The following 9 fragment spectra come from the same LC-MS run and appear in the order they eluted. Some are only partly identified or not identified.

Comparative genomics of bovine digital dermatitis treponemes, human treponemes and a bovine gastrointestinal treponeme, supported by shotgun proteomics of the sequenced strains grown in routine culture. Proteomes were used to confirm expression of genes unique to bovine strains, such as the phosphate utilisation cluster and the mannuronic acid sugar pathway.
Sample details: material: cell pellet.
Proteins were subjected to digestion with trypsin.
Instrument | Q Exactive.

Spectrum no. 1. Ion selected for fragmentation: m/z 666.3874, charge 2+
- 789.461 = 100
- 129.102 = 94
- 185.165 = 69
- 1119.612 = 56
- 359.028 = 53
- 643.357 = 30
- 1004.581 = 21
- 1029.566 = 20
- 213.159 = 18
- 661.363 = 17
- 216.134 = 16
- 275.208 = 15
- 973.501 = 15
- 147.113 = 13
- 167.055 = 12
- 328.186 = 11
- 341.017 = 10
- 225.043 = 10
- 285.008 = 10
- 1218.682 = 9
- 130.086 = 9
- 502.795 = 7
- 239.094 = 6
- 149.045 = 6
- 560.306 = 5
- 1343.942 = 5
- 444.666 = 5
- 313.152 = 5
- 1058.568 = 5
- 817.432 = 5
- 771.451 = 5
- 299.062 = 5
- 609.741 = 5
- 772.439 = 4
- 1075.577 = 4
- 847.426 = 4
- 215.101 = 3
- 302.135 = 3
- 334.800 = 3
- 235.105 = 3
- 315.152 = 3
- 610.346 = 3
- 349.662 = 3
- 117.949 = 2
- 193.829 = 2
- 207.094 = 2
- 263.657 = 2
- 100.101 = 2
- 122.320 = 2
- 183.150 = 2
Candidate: none found

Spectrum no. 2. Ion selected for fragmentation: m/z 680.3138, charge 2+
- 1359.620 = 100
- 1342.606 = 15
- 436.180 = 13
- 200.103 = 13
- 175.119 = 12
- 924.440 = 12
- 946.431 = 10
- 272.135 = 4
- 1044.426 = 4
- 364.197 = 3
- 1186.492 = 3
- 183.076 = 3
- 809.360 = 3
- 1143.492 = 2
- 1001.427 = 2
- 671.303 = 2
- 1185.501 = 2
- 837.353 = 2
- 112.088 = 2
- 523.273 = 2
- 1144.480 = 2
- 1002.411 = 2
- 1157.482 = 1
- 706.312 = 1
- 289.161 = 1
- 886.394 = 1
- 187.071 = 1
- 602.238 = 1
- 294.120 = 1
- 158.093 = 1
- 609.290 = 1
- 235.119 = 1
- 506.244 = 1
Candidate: AQVDVGNMPHNR plus a sodium ion in place of a proton (+21.982 Da), site not determined, good
Peak identities: 175.119 y1 | 289.161 y2 | 523.273 y4 | 924.440 y8 | 200.103 b2 | 436.180 b4 | 706.312 b7 | 837.353 b8 | 1185.501 b11 | 158.093 y1-NH3 | 272.135 y2-NH3 | 506.244 y4-NH3 | 1044.426 y9-NH3 | 1143.492 y10-NH3 | 183.076 b2-NH3 | 809.360 a8 | 671.303 precursor-H2O^2+ | 1359.620 precursor | 112.088 Imm-R-NH3

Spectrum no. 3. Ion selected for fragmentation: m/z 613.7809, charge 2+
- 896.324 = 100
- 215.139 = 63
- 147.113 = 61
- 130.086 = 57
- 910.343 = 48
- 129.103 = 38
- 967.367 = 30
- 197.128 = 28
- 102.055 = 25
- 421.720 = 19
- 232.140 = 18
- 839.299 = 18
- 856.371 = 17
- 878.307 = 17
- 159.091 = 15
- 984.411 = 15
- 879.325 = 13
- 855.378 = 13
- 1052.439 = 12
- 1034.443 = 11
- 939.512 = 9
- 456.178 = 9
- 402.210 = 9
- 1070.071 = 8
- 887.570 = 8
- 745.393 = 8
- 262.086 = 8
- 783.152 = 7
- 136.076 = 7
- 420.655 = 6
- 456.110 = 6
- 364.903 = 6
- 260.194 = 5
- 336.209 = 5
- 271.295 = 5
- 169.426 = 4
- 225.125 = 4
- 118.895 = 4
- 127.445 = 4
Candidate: ELEGDNTDAIK with a sodium ion in place of a proton (+21.982 Da) (unlocalised), good
Peak identities: 147.113 y1 | 260.194 y2 | 855.378 y8 | 984.411 y9 | 896.324 b8 | 967.367 b9 | 129.103 y1-H2O | 130.086 y1-NH3 | 225.125 b2-H2O | 878.307 b8-H2O | 102.055 a1 | 215.139 a2

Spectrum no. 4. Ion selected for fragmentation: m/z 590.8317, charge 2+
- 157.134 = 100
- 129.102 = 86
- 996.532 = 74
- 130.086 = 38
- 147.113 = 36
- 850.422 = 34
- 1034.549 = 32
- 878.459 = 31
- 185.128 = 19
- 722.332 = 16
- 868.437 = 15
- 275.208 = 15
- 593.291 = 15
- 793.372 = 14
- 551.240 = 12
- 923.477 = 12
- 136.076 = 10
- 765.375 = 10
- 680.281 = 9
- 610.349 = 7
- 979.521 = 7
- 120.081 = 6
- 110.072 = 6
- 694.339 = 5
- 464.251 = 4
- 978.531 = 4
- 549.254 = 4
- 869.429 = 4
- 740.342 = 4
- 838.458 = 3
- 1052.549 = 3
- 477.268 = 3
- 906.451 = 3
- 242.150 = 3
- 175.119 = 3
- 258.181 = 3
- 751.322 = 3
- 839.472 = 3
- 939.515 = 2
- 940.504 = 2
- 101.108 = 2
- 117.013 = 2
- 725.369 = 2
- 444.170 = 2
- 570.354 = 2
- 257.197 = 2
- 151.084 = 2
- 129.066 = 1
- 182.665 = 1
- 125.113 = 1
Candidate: AIGTLDEAIKK, carrying a sodium ion in place of a proton (+21.982 Da) at an undetermined site, speculative / AIGTIDEAIKK + a sodium ion in place of a proton (+21.982 Da) (site open), speculative / AIGTLDEALKK with a sodium ion in place of a proton (+21.982 Da); the site is not settled, speculative
Peak identities, taking the likeliest candidate: 147.113 y1 | 275.208 y2 | 838.458 y7 | 939.515 y8 | 996.532 y9 | 185.128 b2 | 242.150 b3 | 593.291 b6 | 722.332 b7 | 793.372 b8 | 906.451 b9 | 1034.549 b10 | 129.102 y1-H2O | 130.086 y1-NH3 | 257.197 y2-H2O | 258.181 y2-NH3 | 978.531 y9-H2O | 157.134 a2 | 694.339 a7 | 765.375 a8 | 878.459 a9 | 101.108 Imm-K

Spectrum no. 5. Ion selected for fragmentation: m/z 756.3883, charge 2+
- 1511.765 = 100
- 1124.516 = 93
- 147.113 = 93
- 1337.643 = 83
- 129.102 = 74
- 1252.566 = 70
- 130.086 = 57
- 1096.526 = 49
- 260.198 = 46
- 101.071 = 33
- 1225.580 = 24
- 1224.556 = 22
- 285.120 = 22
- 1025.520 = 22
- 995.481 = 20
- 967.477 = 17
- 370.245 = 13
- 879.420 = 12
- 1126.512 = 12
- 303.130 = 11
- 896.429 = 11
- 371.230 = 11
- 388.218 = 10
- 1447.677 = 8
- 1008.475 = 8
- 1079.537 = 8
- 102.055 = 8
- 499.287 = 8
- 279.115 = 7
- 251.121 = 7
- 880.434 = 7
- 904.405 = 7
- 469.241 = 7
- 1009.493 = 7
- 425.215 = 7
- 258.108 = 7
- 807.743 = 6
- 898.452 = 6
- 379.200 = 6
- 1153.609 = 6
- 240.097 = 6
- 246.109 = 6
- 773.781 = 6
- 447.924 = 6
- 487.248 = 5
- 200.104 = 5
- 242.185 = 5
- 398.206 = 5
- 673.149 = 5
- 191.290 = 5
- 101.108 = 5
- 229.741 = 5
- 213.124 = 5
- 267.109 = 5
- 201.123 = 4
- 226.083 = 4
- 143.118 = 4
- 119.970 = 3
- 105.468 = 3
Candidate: SGTGLAQGTTVEQLK and a sodium ion in place of a proton (+21.982 Da), position not fixed by the fragments, tentative
Peak identities: 147.113 y1 | 260.198 y2 | 1025.520 y9 | 246.109 b3 | 303.130 b4 | 487.248 b6 | 1124.516 b12 | 1252.566 b13 | 129.102 y1-H2O | 130.086 y1-NH3 | 242.185 y2-H2O | 370.245 y3-H2O | 371.230 y3-NH3 | 880.434 y8-NH3 | 1079.537 y10-NH3 | 285.120 b4-H2O | 398.206 b5-H2O | 469.241 b6-H2O | 1096.526 a12 | 1511.765 precursor | 200.104 internal AQ | 201.123 internal TV | 101.071 Imm-Q | 101.108 Imm-K

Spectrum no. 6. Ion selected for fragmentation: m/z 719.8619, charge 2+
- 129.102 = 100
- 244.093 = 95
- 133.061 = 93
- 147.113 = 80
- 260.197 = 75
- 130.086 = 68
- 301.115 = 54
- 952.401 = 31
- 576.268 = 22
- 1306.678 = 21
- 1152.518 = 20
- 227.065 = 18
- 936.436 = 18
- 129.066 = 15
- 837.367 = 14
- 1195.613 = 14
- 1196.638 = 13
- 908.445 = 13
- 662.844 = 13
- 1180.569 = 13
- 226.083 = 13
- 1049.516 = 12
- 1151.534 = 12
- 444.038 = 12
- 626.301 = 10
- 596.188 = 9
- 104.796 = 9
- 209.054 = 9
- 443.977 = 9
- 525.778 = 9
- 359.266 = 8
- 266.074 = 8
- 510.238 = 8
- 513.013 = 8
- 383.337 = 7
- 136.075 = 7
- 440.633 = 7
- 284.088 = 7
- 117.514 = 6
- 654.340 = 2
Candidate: DQGASDKIDQVLK with a sodium ion in place of a proton (+21.982 Da); the site is not settled, good
Peak identities: 147.113 y1 | 260.197 y2 | 359.266 y3 | 244.093 b2 | 301.115 b3 | 596.188 b6 | 837.367 b8 | 952.401 b9 | 129.102 y1-H2O | 130.086 y1-NH3 | 525.778 y9-NH3^2+ | 226.083 b2-H2O | 227.065 b2-NH3 | 284.088 b3-NH3 | 129.066 internal GA

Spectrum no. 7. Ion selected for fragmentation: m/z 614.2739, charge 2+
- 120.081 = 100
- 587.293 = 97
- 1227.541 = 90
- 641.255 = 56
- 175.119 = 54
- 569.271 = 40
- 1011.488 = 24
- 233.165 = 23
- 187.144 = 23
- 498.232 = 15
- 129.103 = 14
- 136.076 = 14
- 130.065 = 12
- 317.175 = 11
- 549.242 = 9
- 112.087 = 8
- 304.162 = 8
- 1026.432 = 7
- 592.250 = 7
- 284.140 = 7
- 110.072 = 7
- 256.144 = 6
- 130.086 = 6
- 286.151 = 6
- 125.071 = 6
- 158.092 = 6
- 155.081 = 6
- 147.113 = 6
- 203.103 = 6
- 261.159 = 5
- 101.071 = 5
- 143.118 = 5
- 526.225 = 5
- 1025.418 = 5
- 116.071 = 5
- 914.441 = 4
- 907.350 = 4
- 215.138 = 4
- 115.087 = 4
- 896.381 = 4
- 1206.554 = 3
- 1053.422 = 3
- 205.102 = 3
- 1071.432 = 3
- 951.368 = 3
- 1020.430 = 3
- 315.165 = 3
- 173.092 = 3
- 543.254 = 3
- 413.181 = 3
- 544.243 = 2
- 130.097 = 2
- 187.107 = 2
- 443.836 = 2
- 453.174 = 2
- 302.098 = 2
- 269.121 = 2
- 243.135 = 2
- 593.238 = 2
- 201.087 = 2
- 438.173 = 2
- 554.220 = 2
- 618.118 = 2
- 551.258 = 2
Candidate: FLNEDPWER with a sodium ion in place of a proton (+21.982 Da); the site is not settled, good
Peak identities: 175.119 y1 | 304.162 y2 | 587.293 y4 | 261.159 b2 | 526.225 b4 | 641.255 b5 | 1053.422 b8 | 158.092 y1-NH3 | 286.151 y2-H2O | 907.350 b7-NH3 | 233.165 a2 | 498.232 a4 | 1227.541 precursor | 256.144 internal PW-CO | 284.140 internal PW | 413.181 internal PWE | 112.087 Imm-R-NH3 | 120.081 Imm-F

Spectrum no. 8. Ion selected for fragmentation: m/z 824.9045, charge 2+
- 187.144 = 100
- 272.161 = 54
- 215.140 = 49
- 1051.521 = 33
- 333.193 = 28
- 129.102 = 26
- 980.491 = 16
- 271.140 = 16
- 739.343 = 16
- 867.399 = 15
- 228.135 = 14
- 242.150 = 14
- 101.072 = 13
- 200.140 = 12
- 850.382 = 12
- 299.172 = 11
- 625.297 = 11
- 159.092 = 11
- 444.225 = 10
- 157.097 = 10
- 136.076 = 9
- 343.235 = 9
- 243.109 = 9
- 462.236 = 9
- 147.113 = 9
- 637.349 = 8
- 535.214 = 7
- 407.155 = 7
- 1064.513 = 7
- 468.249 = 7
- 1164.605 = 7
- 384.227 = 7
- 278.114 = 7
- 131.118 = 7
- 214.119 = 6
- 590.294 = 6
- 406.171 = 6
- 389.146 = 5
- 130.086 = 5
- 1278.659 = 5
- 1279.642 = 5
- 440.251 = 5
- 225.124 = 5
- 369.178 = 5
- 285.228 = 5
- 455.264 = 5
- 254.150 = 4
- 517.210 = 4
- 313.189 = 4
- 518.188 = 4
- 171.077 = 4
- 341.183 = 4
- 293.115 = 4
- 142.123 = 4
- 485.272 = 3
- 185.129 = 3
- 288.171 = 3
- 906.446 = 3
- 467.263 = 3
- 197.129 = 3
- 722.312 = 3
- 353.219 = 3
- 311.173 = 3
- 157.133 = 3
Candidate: LQLDN[+0.9840]GTGPDLMFAR, tentative
Peak identities: 637.349 y5 | 906.446 y8 | 1064.513 y10 | 242.150 b2 | 225.124 b2-NH3 | 101.072 Imm-Q

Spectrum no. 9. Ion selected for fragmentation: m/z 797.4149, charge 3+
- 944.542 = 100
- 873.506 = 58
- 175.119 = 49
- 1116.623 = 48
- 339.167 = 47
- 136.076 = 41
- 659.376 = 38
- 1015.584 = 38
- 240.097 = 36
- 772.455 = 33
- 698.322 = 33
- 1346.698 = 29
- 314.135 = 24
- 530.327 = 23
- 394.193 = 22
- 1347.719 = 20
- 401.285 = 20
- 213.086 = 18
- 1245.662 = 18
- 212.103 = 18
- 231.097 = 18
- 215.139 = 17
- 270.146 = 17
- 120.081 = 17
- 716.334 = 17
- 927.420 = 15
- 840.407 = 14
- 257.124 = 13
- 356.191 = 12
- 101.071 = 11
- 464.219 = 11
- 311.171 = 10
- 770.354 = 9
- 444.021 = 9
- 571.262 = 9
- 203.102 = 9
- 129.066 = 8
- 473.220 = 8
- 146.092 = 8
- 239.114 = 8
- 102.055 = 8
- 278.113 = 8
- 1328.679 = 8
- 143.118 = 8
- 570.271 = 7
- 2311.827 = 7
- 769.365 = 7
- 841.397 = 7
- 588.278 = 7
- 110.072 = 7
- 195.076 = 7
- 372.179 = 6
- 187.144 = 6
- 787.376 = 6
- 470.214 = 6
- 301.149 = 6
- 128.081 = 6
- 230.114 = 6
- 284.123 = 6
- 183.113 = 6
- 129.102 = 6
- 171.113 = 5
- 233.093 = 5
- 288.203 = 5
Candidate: QQVMTQAASVTQ[+0.9840]TAATIEEIIR, good
Peak identities: 175.119 y1 | 288.203 y2 | 401.285 y3 | 530.327 y4 | 659.376 y5 | 772.455 y6 | 873.506 y7 | 944.542 y8 | 1015.584 y9 | 1116.623 y10 | 1245.662 y11 | 1346.698 y12 | 257.124 b2 | 356.191 b3 | 588.278 b5 | 716.334 b6 | 787.376 b7 | 1328.679 y12-H2O | 239.114 b2-H2O | 240.097 b2-NH3 | 339.167 b3-NH3 | 470.214 b4-NH3 | 570.271 b5-H2O | 571.262 b5-NH3 | 698.322 b6-H2O | 769.365 b7-H2O | 770.354 b7-NH3 | 840.407 b8-H2O | 841.397 b8-NH3 | 927.420 b9-H2O | 101.071 a1 | 187.144 internal TI-CO | 203.102 internal TQ[+0.9840]-CO | 212.103 internal TQ-H2O | 213.086 internal TQ[+0.9840]-H2O | 215.139 internal TI | 230.114 internal TQ | 231.097 internal TQ[+0.9840] | 233.093 internal MT | 301.149 internal TQA | 473.220 internal TIEE | 102.055 Imm-E